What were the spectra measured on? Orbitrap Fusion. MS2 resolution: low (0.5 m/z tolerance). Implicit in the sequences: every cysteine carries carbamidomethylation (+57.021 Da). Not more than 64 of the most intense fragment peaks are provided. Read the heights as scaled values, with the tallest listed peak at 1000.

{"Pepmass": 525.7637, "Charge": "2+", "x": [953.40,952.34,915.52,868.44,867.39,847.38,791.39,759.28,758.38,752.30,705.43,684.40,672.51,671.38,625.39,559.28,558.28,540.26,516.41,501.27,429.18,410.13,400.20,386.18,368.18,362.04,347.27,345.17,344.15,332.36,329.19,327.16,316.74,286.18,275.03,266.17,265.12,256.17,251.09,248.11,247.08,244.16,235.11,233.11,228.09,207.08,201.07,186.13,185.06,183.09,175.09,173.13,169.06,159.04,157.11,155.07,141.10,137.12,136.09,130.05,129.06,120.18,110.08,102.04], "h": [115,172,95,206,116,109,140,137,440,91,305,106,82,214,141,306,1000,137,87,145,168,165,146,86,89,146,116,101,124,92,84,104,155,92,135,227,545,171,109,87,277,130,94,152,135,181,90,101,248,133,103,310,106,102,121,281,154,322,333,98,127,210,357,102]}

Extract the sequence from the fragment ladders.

From precursor m/z 525.7637 and charge 2+, the neutral mass comes to 1049.513 Da.

y series read C-terminus first; origin at water plus a proton (19.018):
y ion 155.07: +136.05 = unidentified residues
y ion 256.17: +101.10 = T
y ion 400.20: +144.03 = possibly G + S (order not shown)
y ion 501.27: +101.07 = T
y ion 558.28: +57.01 = G
y ion 671.38: +113.10 = L/I
y ion 758.38: +87.00 = S
The gap from the last y ion to the whole peptide (MH+) is 292.14, which corresponds to possibly E + Y (order not shown)

So far the sequence reads (292.14 Da)SLGT(144.03 Da)T(136.05 Da), with masses in place of the unread parts. Leu and Ile weigh the same, so both are written L.

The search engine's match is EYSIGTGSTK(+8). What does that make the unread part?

EY accounts for the 292.14 gap (calc. 292.106).
GS accounts for the 144.03 gap (calc. 144.053).
K(+8) accounts for the 136.05 gap (calc. 136.109).
The whole peptide comes to 1049.512 Da, against 1049.513 measured.

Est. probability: 99%
Labelled peaks: 155.07 (y1 +K(+8)) | 256.17 (y2 +T) | 400.20 (y4 +GS) | 501.27 (y5 +T) | 251.09 (y5++) | 558.28 (y6 +G) | 671.38 (y7 +I) | 758.38 (y8 +S) | 540.26 (y6-H2O) | 275.03 (b2-H2O) | 362.04 (b3-H2O) | 102.04 (a1) | 265.12 (a2) | 868.44 (a9) | 136.09 (Y immonium) | 559.28 (y6 isotope) | 672.51 (y7 isotope) | 759.28 (y8 isotope)